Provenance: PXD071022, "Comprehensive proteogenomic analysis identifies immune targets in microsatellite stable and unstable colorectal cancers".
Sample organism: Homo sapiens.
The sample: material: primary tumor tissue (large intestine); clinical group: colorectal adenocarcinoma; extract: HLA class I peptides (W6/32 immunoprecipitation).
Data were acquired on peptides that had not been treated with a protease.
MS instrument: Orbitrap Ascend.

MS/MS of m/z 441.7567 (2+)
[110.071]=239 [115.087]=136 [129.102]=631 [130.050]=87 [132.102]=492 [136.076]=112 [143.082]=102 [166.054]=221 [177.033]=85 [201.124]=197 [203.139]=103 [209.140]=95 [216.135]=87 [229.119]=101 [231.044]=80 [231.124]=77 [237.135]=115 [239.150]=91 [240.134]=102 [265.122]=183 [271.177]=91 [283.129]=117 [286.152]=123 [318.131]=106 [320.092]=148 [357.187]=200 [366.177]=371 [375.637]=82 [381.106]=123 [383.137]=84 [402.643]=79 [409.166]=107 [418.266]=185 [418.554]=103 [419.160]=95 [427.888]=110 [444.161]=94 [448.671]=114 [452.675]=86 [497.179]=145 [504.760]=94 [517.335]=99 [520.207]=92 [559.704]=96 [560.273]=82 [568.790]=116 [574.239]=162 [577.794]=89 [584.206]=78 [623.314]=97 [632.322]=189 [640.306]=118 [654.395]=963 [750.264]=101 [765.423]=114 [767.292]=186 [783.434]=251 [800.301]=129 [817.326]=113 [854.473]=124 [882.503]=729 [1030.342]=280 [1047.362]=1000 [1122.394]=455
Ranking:
1) VEHVASKL	confident, 98%
Modifications: none; Elemental formula: C39H67N11O12; Error: +2.0 ppm; Matched intensity: 33%; Neutral mass: 881.499 Da; Stretches of unproven order: A5-S6
Matched peaks: y1 at 132.102 | y4 at 418.266 | y5 at 517.335 | y6 at 654.395 | y7 at 783.434 | b2 at 229.119 | b3 at 366.177 | b6 at 623.314 | y7-H2O at 765.423 | a2 at 201.124 | precursor at 882.503 | immonium H at 110.071